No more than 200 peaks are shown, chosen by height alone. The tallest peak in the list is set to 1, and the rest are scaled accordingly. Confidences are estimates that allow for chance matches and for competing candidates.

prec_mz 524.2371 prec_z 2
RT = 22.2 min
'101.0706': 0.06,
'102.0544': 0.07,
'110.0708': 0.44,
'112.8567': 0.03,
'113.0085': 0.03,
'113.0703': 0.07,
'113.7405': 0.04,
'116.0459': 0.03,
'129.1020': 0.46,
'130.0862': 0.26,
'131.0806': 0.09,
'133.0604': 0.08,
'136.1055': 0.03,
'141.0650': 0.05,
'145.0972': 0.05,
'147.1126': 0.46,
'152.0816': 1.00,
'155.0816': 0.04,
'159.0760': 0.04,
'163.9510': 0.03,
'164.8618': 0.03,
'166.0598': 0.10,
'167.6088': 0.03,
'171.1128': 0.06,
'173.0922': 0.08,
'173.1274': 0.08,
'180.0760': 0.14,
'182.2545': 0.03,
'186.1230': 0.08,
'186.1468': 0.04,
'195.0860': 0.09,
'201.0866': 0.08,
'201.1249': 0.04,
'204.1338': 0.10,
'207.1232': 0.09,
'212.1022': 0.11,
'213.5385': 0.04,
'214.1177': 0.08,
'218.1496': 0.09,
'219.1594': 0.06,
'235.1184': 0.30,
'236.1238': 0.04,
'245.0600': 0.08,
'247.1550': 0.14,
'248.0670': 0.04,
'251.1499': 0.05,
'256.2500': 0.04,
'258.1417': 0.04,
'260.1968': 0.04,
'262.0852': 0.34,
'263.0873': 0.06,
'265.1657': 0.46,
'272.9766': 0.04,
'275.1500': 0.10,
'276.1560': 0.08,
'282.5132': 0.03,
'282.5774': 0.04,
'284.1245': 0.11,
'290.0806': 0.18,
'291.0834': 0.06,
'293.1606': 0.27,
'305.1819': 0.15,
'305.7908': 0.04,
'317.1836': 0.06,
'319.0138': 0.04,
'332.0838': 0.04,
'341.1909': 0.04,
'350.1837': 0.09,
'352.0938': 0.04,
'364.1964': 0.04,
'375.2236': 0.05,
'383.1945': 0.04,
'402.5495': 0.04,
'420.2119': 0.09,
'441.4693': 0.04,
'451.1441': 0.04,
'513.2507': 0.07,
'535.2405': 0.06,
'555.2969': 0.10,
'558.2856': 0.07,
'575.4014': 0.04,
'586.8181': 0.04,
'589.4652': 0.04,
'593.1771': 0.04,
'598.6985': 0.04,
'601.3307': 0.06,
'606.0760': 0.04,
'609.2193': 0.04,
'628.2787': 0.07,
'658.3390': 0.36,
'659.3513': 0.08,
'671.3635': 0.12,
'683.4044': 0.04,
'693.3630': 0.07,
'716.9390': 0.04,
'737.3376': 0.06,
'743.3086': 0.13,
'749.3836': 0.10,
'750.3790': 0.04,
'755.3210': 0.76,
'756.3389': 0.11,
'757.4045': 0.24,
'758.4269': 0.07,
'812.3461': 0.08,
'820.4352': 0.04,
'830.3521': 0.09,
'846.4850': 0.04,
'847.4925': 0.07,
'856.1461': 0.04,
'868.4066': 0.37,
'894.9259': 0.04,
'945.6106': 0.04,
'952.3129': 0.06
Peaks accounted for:
mz,ion
110.0708,Imm-H
129.1020,y1-18
130.0862,y1-17
131.0806,internal SA-28
141.0650,internal SA-18
147.1126,y1
152.0816,a1
159.0760,internal SA
171.1128,internal IG
180.0760,b1
201.1249,y2-17
218.1496,y2
265.1657,a2
275.1500,b2-18
293.1606,b2
305.1819,y3
350.1837,b3
420.2119,y4
451.1441,internal GYDD
513.2507,b4
535.2405,y5
628.2787,b5
743.3086,b6
755.3210,y7
868.4066,y8
Suggested sequence: [Acetyl]-HIGYDDSAK
Probability: 0.99
Next best: n/a
PTMs: acetylation on the N-terminus
Molecular formula: C45H66N12O17
Calculated mass: 1046.4669 Da
Precursor mass error: -6.9 ppm
Explained intensity: 48%
Backbone bonds with an ion: 8 of 8
From protein: S-adenosylmethionine synthase isoform type-1 (MAT1A, Q00266)
Location: 89-97
Organism: Homo sapiens

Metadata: The sample was prepared from Homo sapiens. The enzyme used for digestion was trypsin. Method used for fragmentation: HCD.